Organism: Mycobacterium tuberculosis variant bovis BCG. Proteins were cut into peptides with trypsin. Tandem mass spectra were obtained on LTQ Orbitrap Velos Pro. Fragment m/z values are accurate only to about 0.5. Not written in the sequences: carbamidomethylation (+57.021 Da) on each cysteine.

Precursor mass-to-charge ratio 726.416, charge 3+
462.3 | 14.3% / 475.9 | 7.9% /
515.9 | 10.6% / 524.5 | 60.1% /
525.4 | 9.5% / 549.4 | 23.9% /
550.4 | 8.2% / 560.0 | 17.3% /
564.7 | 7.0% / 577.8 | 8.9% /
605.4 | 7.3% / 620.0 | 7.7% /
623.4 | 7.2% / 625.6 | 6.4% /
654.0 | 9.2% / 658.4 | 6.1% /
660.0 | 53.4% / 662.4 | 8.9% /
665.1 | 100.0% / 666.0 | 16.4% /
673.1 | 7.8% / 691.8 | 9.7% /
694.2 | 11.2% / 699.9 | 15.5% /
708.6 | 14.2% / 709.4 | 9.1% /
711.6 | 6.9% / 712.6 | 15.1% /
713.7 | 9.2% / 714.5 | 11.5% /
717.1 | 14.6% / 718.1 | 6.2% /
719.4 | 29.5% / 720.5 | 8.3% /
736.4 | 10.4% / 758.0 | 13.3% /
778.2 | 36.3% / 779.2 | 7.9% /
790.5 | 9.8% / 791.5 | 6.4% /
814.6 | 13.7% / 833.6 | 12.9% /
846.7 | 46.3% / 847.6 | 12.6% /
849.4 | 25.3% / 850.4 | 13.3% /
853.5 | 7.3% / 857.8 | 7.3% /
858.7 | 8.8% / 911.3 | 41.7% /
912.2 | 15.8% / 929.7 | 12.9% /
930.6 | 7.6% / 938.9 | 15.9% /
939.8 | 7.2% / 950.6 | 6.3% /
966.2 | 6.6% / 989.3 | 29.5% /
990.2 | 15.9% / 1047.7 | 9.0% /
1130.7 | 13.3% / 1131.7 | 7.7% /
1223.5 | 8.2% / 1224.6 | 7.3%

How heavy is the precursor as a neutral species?
By the relation M = (m/z − 1.00728) × 3, M is 2176.226 Da.

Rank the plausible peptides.
1. SIGVEHILPIAPPPQEARPR | very strong

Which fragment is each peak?
524.5 [y9²⁺]; 560.0 [y10²⁺]; 564.7 [y15³⁺]; 623.4 [b6]; 660.0 [y18³⁺]; 665.1 [y12²⁺]; 711.6 [b14²⁺]; 736.4 [b7]; 778.2 [y14²⁺]; 846.7 [y15²⁺]; 849.4 [b8]; 850.4 [b8 M+1]; 853.5 [y7]; 911.3 [y16²⁺]; 950.6 [y8]; 989.3 [y18²⁺]; 1047.7 [y9]; 1130.7 [b11]; 1131.7 [b11 M+1]

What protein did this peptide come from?
Probable fatty acid methyltransferase Rv3720 (Rv3720, O69687), residues 108 to 127.